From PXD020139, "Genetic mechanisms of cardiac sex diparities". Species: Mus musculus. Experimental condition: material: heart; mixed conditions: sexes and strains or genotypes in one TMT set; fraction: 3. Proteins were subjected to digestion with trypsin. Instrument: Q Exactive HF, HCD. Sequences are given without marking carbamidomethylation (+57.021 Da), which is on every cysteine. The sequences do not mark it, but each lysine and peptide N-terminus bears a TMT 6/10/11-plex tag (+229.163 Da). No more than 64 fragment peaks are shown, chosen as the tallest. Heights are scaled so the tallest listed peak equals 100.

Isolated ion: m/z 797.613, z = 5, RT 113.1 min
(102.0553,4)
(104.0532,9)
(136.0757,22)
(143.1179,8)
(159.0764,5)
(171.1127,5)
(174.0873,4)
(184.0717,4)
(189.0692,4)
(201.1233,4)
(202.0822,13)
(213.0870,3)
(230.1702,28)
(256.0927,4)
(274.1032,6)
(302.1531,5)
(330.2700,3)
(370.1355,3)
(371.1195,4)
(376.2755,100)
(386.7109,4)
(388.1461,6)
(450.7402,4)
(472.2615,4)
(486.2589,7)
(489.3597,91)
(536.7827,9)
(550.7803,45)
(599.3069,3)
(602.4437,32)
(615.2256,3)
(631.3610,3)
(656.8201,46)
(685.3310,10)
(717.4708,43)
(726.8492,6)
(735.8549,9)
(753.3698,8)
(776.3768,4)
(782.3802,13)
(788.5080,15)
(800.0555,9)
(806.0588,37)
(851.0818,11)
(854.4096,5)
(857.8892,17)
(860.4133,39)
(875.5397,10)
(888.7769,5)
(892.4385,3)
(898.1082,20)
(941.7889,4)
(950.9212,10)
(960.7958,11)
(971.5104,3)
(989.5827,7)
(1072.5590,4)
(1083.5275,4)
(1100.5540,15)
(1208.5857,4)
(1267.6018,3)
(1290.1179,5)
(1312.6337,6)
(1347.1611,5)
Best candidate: QREEQAEPDGTEVADKAGYLM(+15.99)GLNSAEMLK
Estimated confidence: low, 55%
Other candidates: QREEQAEPDGTEVADKAGYLMGLNSAEM(+15.99)LK, very low, 35%
Precursor neutral mass: 3983.029 Da
Fragment assignments (best match): 102.0553 [imm E], 104.0532 [imm M], 136.0757 [imm Y], 143.1179 [internal VA-CO], 159.0764 [internal GT], 171.1127 [internal VA], 174.0873 [internal NS-CO], 184.0717 [internal NS-H2O], 202.0822 [internal NS], 213.0870 [internal PD], 230.1702 [whole tag], 256.0927 [internal DGT-H2O], 274.1032 [internal DGT], 376.2755 [y1], 386.7109 [b4++], 450.7402 [b5++], 486.2589 [b6++], 489.3597 [y2], 550.7803 [b7++], 599.3069 [b8++], 656.8201 [b9++], 685.3310 [b10++], 726.8492 [b11-H2O++], 735.8549 [b11++], 971.5104 [b6], 1072.5590 [a7], 1083.5275 [b7-NH3], 1100.5540 [b7], 1312.6337 [b9]